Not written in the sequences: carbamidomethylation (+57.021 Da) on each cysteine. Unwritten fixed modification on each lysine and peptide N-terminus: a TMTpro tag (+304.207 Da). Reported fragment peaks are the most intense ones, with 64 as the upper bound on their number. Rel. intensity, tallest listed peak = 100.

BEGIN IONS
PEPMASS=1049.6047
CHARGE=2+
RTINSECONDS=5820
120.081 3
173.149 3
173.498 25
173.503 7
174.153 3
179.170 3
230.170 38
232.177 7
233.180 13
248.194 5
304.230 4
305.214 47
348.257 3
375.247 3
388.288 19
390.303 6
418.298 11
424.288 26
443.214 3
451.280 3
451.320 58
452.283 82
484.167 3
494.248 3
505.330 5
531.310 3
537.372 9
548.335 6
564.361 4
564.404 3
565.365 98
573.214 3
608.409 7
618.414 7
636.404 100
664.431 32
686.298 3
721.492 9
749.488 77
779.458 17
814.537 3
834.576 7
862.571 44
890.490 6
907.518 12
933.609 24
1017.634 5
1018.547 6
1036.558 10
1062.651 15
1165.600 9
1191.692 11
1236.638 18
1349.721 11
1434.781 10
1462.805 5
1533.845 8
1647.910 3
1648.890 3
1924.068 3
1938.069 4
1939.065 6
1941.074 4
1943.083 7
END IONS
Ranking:
- FLALLAEEQDVNK, 0.99
Modifications: only the fixed ones; Elemental formula: C83[13C]14H158N18[15N]4O28; Intensity explained: 78%; Backbone bonds with an ion: 12 of 12; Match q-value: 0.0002; Protein: SH3 domain-binding protein 1 (Sh3bp1, D3ZFJ3); Order not fixed by the main ion series: none
Identified fragments: 636.40 b3 | 565.37 b2 | 452.28 b1 | 749.49 b4 | 451.32 y1 | 305.21 tag ion | 862.57 b5 | 664.43 y3 | 424.29 a1 | 933.61 b6 | 1236.64 y8 | 779.46 y4 | 1062.65 b7 | 907.52 y5 | 1191.69 b8 | 1349.72 y9 | 1434.78 b10 | 1036.56 y6 | 721.49 a4 | 1165.60 y7 | 537.37 a2 | 1533.85 b11 | 608.41 a3 | 834.58 a5 | 890.49 y5-NH3 | 1018.55 y6-H2O | 548.34 y2-NH3 | 1462.81 y10 | 443.21 LAEE internal | 120.08 imm(F)

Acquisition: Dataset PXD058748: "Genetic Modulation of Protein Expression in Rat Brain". This one is from Rattus norvegicus. Sample details: material: whole brain. The peptides result from digestion with trypsin. These are HCD spectra acquired on Orbitrap Fusion.